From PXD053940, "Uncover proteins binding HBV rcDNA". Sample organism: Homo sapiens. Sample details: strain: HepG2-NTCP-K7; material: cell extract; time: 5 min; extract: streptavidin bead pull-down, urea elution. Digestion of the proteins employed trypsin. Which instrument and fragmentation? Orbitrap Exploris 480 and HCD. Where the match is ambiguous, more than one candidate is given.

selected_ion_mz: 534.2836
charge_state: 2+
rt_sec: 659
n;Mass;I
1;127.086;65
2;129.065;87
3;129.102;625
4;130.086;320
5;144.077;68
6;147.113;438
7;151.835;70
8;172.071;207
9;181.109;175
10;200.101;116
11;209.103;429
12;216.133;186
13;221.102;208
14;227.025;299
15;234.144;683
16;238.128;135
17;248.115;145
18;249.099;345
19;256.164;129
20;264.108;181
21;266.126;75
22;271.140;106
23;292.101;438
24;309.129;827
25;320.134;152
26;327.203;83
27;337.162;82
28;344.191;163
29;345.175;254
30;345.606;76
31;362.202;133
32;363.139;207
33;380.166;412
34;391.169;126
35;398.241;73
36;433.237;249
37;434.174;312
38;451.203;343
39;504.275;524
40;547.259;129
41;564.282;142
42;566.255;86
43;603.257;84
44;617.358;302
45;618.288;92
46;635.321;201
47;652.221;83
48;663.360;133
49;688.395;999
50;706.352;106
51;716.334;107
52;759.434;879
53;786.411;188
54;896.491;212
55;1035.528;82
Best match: [Carbamyl]-QHAALAAQSK (strong)
Modifications: carbamylation on the N-terminus
Molecular formula: C44H74N16O15
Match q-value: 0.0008
Residues whose order the peaks leave open: none
Annotated peaks: y1-H2O = 129.102, y1-NH3 = 130.086, a1 = 144.077, y1 = 147.113, b1 = 172.071, internal-HA-CO = 181.109, internal-AQ = 200.101, internal-HA = 209.103, y2-H2O = 216.133, y2 = 234.144, internal-AAL = 256.164, internal-AAQ = 271.140, b2-NH3 = 292.101, b2 = 309.129, internal-AALA = 327.203, y3-H2O = 344.191, y3-NH3 = 345.175, y3 = 362.202, b3-NH3 = 363.139, b3 = 380.166, y4 = 433.237, b4-NH3 = 434.174, b4 = 451.203, y5 = 504.275, b5-NH3 = 547.259, b5 = 564.282, y6 = 617.358, b6 = 635.321, y7 = 688.395, y8 = 759.434, y9 = 896.491